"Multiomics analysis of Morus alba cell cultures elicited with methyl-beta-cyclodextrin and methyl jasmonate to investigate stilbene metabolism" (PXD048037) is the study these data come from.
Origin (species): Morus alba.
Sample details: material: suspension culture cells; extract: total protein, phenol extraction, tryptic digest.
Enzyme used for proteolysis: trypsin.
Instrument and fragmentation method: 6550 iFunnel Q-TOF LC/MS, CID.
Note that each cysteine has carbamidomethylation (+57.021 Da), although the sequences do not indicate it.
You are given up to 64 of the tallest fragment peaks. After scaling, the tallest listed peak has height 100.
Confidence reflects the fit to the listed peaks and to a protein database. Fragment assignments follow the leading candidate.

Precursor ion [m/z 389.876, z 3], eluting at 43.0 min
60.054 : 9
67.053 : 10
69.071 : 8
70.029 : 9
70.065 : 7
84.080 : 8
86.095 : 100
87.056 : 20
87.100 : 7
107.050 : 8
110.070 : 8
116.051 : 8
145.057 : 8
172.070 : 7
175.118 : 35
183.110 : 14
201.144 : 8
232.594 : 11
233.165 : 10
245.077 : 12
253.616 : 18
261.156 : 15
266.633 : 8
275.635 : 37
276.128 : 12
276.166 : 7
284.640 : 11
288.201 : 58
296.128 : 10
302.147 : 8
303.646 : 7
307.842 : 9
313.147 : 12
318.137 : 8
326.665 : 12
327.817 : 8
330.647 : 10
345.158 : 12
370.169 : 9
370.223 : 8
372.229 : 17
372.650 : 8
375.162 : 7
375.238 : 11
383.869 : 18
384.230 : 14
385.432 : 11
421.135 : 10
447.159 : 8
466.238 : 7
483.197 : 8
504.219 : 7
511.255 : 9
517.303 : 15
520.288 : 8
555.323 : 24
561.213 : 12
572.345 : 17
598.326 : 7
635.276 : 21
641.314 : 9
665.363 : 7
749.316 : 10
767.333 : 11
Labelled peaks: imm. L/I at 86.10, imm. N at 87.06, imm. L/I 13C at 87.10, imm. H at 110.07, y1+ at 175.12, y3++ at 201.14, b2+ at 245.08, y2+ at 288.20, b6-H2O++ at 318.14, b7-H2O++ at 375.16, precursor-H2O+++ at 383.87, y5-NH3+ at 555.32, y5+ at 572.35, b6-H2O+ at 635.28, b7-H2O+ at 749.32, b7+ at 767.33
First choice: EDHTIGNILR
Certainty: 99%
Also possible: none found
PTMs: none | Chemical formula: C49H82N16O17 | Calculated monoisotopic mass: 1166.6044 Da | Share of listed intensity explained: 42% | Backbone bonds with an ion: 5 of 9 | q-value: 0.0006 | Protein match: DNA-directed RNA polymerase RBP11-like dimerisation domain-containing protein (L484_004214, W9RE93) | Position in protein: 38-47 | Order not shown by the fragments: E1-D2, H3-I5, G6-N7